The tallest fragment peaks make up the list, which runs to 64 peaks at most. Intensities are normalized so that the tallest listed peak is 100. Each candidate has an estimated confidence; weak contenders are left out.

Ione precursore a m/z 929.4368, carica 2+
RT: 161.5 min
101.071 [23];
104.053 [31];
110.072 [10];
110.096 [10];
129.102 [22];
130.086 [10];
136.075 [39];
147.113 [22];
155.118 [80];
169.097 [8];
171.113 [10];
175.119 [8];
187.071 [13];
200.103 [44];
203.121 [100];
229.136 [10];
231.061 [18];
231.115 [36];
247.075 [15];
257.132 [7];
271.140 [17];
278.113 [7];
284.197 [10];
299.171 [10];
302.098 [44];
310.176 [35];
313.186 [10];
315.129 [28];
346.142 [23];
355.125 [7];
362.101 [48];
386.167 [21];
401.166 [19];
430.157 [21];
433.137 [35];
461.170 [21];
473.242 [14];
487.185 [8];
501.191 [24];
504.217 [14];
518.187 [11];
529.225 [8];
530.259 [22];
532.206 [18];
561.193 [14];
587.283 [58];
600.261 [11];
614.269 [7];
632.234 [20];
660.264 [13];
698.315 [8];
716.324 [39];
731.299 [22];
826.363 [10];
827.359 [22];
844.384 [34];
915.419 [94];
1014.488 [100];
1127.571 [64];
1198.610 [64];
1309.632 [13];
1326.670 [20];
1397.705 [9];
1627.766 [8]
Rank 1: VMDDAQAIVAQEGGYYK
Confidence in the match: very high, 99%
Elemental formula: C81H124N20O28S; Precursor error: -1.3 ppm; Share of listed intensity explained: 82%; Backbone bonds with an ion: 15 of 16; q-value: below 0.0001; Species: Bordetella bronchiseptica; Residues the ladder does not order: V1-M2
Peak assignments: 147.113 = y1, 310.176 = y2, 473.242 = y3, 530.259 = y4, 587.283 = y5, 716.324 = y6, 915.419 = y8, 1127.571 = y10, 1198.610 = y11, 1326.670 = y12, 1397.705 = y13, 1627.766 = y15, 231.115 = b2, 346.142 = b3, 461.170 = b4, 532.206 = b5, 660.264 = b6, 731.299 = b7, 844.384 = b8, 1014.488 = b10, 129.102 = y1-H2O, 130.086 = y1-NH3, 698.315 = y6-H2O, 1309.632 = y12-NH3, 827.359 = b8-NH3, 203.121 = a2, 171.113 = internal VA, 187.071 = internal DA, 200.103 = internal AQ, 231.061 = internal DD, 247.075 = internal MD, 271.140 = internal AQA, 278.113 = internal GGY, 284.197 = internal AIV, 299.171 = internal VAQ, 302.098 = internal DDA, 313.186 = internal QAI, 315.129 = internal DAQ, 362.101 = internal MDD, 386.167 = internal DAQA, 430.157 = internal DDAQ, 433.137 = internal MDDA, 101.071 = imm(Q), 104.053 = imm(M), 136.075 = imm(Y)

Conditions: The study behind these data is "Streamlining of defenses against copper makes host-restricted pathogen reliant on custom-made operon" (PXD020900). The analysed material came from Bordetella bronchiseptica. Experimental condition: material: cells; medium: Stainer-Scholte medium. The peptides come from proteins digested with trypsin. Instrument used: Q Exactive.